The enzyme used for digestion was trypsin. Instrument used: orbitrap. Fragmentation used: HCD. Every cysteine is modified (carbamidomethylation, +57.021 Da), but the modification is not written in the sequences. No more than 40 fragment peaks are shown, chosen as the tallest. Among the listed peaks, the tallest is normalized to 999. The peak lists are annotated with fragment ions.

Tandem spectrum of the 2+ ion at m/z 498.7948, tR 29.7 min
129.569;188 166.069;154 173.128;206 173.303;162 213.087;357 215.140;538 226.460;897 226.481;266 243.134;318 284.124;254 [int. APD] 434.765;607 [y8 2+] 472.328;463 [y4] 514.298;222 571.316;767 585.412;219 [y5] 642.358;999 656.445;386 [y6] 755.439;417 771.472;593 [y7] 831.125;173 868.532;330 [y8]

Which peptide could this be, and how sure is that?
#1 GAPDAIVVVR [99%]

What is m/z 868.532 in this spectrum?
What appears at m/z 868.532 is y8, namely the last 8 residues (PDAIVVVR), charge 1+.

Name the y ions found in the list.
y4, y5, y6, y7 and y8.

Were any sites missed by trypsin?
Count: 0.